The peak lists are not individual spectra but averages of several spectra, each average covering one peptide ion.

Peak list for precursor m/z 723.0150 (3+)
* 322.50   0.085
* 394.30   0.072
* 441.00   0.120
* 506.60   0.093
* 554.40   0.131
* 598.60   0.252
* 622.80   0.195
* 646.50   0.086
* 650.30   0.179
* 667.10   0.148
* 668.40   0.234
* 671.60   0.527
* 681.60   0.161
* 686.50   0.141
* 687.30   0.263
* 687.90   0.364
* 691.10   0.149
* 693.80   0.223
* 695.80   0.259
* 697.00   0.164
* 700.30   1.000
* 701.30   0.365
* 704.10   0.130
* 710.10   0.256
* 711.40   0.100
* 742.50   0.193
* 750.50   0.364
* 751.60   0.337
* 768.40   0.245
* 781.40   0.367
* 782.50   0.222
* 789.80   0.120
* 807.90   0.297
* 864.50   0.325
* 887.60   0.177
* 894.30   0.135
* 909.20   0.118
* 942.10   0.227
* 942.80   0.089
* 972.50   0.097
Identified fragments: b_5 at 441.00, b_6 at 554.40, y_12^2 at 598.60, b_7-NH3 at 650.30, y_13^2 at 671.60, b_15^2 at 693.80, y_14^2 at 700.30, y_6 at 710.10, b_8-H2O or y_15^2 at 750.50, b_8 at 768.40, y_7 at 781.40, y_7 13C at 782.50, y_9 at 909.20, y_19^2 at 942.10, b_10 at 972.50
Assignment: NAVGVILTGM(+15.99)GNDGAAGM(+15.99)LAM(+15.99)R, high, 99%
Elemental formula: C87H151N27O31S3; Share of listed intensity explained: 48%; Cleavages seen: 9 of 21; From protein: Protein-glutamate methylesterase/protein-glutamine glutaminase (cheB, P07330); Protein positions: 274-295; Residues the ladder does not order: N1-V3, G4-V5, L7-T8, G11-D13, G14-A15, G17-R22

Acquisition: Material from Escherichia coli was analysed. Fragment ions were generated by CID. Expect fragment mass errors of up to 0.5 m/z.